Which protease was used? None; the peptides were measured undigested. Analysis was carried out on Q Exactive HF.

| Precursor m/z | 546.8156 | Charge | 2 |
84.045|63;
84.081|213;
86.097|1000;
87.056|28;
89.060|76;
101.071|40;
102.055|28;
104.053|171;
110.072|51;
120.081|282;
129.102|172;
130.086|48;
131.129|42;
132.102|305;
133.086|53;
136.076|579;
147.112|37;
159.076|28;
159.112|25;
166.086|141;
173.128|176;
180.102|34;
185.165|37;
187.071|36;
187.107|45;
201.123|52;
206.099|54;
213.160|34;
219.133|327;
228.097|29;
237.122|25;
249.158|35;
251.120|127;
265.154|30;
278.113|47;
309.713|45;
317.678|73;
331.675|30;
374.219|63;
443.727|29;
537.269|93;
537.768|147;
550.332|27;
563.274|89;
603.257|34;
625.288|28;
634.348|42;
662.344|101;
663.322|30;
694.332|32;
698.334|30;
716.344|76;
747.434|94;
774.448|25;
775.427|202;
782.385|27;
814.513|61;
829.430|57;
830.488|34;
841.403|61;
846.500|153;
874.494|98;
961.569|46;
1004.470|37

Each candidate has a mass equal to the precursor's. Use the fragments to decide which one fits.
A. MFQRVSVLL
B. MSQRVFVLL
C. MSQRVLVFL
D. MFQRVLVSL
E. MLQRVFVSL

Answer: D

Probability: 0.99
Assigned peaks:
| m/z | ion |
|---|---|
| 132.102 | y1 |
| 219.133 | y2 |
| 814.513 | y7 |
| 563.274 | b4 |
| 662.344 | b5 |
| 331.675 | b5(2+) |
| 775.427 | b6 |
| 874.494 | b7 |
| 201.123 | y2-H2O |
| 251.120 | a2 |
| 634.348 | a5 |
| 747.434 | a6 |
| 846.500 | a7 |
| 159.112 | int VS-CO |
| 185.165 | int VL-CO |
| 187.107 | int VS |
| 213.160 | int VL |
| 84.045 | imm Q-NH3 |
| 86.097 | imm L/I |
| 101.071 | imm Q |
| 104.053 | imm M |
| 120.081 | imm F |